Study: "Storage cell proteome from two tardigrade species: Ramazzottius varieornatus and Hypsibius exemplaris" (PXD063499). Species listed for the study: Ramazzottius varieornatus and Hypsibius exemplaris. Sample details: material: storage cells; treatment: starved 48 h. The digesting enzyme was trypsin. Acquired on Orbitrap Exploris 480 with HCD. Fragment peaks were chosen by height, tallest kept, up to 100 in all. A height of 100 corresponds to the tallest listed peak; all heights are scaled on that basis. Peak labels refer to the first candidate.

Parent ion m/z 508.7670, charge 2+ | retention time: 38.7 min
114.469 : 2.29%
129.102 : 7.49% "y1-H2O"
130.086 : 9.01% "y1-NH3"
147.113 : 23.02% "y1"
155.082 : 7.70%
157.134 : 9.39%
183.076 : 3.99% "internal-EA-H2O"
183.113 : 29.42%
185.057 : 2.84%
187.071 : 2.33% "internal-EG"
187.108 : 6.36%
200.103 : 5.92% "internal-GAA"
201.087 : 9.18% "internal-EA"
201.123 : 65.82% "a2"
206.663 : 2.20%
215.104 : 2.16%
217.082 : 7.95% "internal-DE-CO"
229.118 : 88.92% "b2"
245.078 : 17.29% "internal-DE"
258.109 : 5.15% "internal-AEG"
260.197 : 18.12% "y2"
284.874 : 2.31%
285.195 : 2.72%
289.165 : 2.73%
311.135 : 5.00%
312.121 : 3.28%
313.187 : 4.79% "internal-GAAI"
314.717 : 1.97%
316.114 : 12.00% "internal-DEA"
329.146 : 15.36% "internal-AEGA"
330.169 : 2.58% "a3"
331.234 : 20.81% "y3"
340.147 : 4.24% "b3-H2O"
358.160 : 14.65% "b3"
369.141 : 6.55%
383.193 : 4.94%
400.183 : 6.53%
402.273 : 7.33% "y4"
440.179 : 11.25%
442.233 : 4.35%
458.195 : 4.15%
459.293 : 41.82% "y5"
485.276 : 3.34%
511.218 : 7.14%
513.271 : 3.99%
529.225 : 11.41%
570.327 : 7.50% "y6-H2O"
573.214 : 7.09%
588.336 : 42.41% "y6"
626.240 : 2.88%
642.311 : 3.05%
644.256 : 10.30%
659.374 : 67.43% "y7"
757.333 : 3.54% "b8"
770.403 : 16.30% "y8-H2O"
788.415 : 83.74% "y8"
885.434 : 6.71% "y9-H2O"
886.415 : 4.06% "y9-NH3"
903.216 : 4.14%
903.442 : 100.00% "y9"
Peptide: LDEAEGAAIK
How sure: very strong
PTMs: none; Matched intensity: 81%; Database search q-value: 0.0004; Stretches of unproven order: none